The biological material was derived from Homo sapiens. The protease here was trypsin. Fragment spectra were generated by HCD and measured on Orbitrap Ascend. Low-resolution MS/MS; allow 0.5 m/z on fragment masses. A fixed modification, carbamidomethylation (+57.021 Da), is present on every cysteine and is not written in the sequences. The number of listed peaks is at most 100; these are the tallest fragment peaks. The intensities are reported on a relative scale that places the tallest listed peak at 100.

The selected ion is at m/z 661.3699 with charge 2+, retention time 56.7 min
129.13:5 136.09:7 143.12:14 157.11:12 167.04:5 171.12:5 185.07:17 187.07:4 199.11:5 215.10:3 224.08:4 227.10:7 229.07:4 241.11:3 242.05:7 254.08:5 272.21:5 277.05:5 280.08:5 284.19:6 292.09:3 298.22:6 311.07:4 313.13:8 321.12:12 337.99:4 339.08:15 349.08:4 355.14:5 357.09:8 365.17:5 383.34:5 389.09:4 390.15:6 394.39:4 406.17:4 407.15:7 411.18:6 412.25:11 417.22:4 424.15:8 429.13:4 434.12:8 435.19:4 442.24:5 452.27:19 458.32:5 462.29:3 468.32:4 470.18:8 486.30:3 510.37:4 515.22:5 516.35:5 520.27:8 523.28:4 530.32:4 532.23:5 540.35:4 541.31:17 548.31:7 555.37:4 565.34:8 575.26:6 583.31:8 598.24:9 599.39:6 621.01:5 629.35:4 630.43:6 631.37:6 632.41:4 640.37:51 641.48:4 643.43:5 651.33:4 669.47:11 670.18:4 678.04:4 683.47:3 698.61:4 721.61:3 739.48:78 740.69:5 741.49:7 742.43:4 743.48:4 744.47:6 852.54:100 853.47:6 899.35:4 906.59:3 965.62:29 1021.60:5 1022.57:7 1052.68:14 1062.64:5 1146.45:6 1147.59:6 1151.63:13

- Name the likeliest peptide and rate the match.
  DGPSLLVVEQVR[Label:13C(6)15N(4)]
Certainty: high

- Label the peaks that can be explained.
  185.07 [y1]; 242.05 [a3]; 284.19 [y2]; 339.08 [b4-H2O]; 357.09 [b4]; 412.25 [y3]; 442.24 [a5]; 452.27 [b5-H2O]; 470.18 [b5]; 523.28 [y4-H2O]; 541.31 [y4]; 565.34 [b6-H2O]; 583.31 [b6]; 640.37 [y5]; 641.48 [y5 isotope]; 739.48 [y6]; 852.54 [y7]; 853.47 [y7 isotope]; 965.62 [y8]; 1021.60 [b10-NH3]; 1052.68 [y9]

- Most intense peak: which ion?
  The signal at m/z 852.54 corresponds to y7, namely the last 7 residues (LVVEQVR), charge 1+.